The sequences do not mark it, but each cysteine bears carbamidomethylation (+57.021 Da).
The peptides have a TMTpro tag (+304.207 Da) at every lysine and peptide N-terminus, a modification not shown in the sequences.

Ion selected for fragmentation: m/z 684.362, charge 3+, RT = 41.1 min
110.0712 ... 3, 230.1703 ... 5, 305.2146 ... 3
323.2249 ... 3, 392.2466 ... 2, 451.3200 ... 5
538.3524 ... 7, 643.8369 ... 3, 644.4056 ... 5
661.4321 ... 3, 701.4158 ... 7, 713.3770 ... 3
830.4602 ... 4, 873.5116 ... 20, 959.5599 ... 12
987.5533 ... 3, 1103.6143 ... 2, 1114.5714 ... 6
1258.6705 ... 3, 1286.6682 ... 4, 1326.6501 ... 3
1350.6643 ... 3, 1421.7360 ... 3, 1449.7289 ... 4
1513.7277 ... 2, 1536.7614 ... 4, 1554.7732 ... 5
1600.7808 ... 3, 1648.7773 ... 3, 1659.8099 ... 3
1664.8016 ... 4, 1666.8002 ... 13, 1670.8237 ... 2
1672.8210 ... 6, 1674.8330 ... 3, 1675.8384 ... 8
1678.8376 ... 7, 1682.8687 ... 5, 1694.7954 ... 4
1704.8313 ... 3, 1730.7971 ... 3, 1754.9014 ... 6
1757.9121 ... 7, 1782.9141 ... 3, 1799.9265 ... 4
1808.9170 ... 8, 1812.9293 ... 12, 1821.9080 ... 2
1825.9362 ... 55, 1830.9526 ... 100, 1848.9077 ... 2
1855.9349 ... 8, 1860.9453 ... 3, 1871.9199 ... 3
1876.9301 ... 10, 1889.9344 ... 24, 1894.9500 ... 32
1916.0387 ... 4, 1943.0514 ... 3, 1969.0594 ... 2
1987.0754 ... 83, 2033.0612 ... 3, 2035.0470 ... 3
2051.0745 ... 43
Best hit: SIRPDNM(+15.99)SEYSK [probable]
Chemical formula: C75[13C]14H145N19[15N]4O29S | Bonds covered: 8 of 11 | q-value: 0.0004
What each peak is:
451.3200 y1
538.3524 y2
701.4158 y3
830.4602 y4
392.2466 b1
661.4321 b3
873.5116 b5
987.5533 b6
1350.6643 b9
1513.7277 b10
1114.5714 y7-CH4SO
1326.6501 y9-CH4SO
644.4056 b3-NH3
1286.6682 b9-CH4SO
1449.7289 b10-CH4SO
1536.7614 b11-CH4SO
959.5599 a6
2051.0745 precursor
305.2146 whole tag

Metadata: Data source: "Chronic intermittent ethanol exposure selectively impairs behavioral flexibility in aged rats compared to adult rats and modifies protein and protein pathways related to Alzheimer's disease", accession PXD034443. This one is from Rattus norvegicus. Sample conditions: material: hippocampus; time: young adult (8 weeks old at start); tmt mix: ethanol gavage and water gavage rats; fraction: 1. Protein digestion was performed with trypsin. The mass spectrometer used for acquisition was Q Exactive HF.